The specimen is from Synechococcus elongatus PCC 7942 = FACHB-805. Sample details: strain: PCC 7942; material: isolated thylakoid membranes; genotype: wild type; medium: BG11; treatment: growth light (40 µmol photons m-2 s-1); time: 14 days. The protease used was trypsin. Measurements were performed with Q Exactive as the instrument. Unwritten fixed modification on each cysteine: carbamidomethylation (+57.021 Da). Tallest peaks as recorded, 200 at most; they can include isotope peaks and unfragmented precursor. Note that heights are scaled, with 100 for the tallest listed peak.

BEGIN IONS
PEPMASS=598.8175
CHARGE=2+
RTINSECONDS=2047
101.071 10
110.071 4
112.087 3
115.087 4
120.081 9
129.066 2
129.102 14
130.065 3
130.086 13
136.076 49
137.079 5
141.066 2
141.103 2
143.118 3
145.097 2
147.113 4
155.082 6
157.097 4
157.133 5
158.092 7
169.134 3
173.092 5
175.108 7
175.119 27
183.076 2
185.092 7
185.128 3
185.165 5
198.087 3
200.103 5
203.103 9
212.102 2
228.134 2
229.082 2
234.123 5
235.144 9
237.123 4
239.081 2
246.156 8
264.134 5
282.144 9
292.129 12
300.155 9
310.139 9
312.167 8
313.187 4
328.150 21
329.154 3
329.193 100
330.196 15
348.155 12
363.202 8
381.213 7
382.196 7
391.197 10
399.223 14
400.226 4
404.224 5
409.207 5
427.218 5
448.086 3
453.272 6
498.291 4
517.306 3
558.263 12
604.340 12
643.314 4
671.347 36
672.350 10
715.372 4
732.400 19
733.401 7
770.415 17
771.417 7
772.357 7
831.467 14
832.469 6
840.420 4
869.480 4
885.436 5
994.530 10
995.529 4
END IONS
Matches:
1. TTYVQSLGTAR (prob. 99%)
Modifications: none
Cleavages seen: 8 of 10
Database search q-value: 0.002
Measured neutral mass: 1195.620 Da
Order not shown by the fragments: G8-T9
Ion assignments: y3-H2O 329.193, Imm-Y 136.076, y1 175.119, y7 732.400, y3-H2O isotope 330.196, y8 831.467, b3-H2O 348.155, y6 604.340, YVQ internal 391.197, y9 994.530, Imm-Q 101.071, b2 203.103, y2 246.156, b2-H2O 185.092, y7 isotope 733.401, a2 175.108, y1-NH3 158.092, TA-H2O internal 155.082, y8 isotope 832.469, y4 404.224, TA internal 173.092, Imm-Y isotope 137.079, y9 isotope 995.529, y7-NH3 715.372, Imm-R-NH3 112.087, y5 517.306, TA-CO internal 145.097, VQ internal 228.134